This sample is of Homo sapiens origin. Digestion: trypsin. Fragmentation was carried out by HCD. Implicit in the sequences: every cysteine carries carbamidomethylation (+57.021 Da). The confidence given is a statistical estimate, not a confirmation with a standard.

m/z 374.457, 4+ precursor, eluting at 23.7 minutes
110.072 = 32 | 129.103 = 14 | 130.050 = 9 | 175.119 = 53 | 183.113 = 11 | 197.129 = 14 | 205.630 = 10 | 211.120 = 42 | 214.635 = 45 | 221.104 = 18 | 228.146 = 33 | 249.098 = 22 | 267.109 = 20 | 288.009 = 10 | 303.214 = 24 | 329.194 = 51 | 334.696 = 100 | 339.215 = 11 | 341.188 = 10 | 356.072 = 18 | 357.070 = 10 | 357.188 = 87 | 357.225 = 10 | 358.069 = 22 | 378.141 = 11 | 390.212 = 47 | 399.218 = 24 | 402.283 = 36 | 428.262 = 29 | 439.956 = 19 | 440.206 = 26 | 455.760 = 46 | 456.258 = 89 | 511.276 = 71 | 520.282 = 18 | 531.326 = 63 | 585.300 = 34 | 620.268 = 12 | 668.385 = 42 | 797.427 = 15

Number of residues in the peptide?
It contains 12 residues.

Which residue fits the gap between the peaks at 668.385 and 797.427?
Delta = 129.042; match: glutamate (E) (residue mass 129.043).

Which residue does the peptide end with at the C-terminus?
Residue: arginine (R).

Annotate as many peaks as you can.
y1 175.119, y2 303.214, y3 402.283, y4 531.326, y5 668.385, y5++ 334.696, y6 797.427, y6++ 399.218, y7++ 455.760, y8++ 520.282, b2 228.146, b3 357.188, b4 456.258, b5 585.300, y6-H2O++ 390.212, y8-H2O++ 511.276, b2-NH3 211.120, a3 329.194, a4 428.262, internal EH-H2O 249.098, internal EH 267.109, Imm-H 110.072

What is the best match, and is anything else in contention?
AREVELEHEVKR [firm]

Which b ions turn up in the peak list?
b2, b3, b4 and b5.

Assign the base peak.
The peak at m/z 334.696 belongs to y5++, i.e. the last 5 residues (HEVKR), charge 2+.

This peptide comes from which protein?
Rab11 family-interacting protein 4 (RAB11FIP4, Q86YS3), residues 537 to 548.